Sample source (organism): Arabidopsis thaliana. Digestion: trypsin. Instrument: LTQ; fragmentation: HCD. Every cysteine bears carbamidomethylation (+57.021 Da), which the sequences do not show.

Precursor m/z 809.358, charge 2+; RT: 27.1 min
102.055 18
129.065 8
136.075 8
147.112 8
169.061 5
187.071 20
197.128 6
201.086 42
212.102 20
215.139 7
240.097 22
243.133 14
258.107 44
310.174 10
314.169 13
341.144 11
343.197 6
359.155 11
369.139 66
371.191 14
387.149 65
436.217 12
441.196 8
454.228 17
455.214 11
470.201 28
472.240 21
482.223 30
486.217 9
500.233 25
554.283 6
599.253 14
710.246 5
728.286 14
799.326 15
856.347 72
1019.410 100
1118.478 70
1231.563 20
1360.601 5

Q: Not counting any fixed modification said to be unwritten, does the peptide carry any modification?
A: None.

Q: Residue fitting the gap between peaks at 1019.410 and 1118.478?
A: The spacing of 99.068 matches valine (V), whose residue mass is 99.068.

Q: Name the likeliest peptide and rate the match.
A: {"EGAEIVYGAEECYK": "99%"}

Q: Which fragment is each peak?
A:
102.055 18 a1
129.065 8 GA internal
136.075 8 immonium Y
147.112 8 y1
169.061 5 b2-H2O
187.071 20 b2
197.128 6 n/a
201.086 42 AE internal
212.102 20 n/a
215.139 7 EI-CO internal
240.097 22 b3-H2O
243.133 14 EI internal
258.107 44 b3
310.174 10 y2
314.169 13 AEI internal
341.144 11 n/a
343.197 6 n/a
359.155 11 a4
369.139 66 b4-H2O
371.191 14 GAEI internal
387.149 65 b4
436.217 12 n/a
441.196 8 n/a
454.228 17 n/a
455.214 11 n/a
470.201 28 y3
472.240 21 a5
482.223 30 b5-H2O
486.217 9 n/a
500.233 25 b5
554.283 6 n/a
599.253 14 y4
710.246 5 n/a
728.286 14 y5
799.326 15 y6
856.347 72 y7
1019.410 100 y8
1118.478 70 y9
1231.563 20 y10
1360.601 5 y11

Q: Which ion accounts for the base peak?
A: That peak, m/z 1019.410, is y8: the last 8 residues (YGAEECYK), charge 1+.